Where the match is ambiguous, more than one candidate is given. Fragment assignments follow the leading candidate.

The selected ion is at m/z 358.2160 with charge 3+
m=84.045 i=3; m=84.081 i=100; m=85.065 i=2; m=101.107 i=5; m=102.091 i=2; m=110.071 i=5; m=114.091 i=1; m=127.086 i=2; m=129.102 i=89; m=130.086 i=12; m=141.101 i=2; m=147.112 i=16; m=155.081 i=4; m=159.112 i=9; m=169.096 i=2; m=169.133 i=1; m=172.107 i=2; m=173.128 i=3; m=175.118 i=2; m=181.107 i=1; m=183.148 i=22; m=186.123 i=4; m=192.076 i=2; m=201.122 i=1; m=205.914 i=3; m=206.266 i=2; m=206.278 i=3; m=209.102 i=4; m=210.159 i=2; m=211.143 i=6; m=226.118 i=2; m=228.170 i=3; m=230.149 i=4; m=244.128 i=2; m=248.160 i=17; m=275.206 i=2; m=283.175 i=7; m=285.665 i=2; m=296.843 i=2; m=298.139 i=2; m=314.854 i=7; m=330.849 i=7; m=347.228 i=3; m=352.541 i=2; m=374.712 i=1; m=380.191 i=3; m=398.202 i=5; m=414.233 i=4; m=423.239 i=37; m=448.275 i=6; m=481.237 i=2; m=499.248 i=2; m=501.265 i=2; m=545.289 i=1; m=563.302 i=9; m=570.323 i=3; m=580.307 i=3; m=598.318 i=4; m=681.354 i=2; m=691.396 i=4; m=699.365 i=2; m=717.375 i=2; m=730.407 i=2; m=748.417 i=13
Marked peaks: 147.112 is y1 +K, 230.149 is y4²⁺ +IAQ, 423.239 is y7²⁺ +E[+57.0215]SL, 228.170 is b2 +KV, 414.233 is b3 +E[+57.0215], 501.265 is b4 +S, 129.102 is y1-H2O, 130.086 is y1-NH3, 210.159 is b2-H2O, 211.143 is b2-NH3, 101.107 is a1, 352.541 is prec-NH3³⁺, 84.045 is Imm-Q-NH3, 84.081 is Imm-K-NH3
Possible peptides:
- KVE[+57.0215]SLIAQK | 0.25
- K[+57.0215]VESLIAQK | 0.25
The doubt is over which residue is modified.

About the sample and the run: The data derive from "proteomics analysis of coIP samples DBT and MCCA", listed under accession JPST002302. Organism: Mus musculus. Sample details: treatment: anti-DBT antibody pull-down. Digestion of the proteins employed trypsin. Fragmentation by HCD; spectra measured on Q Exactive.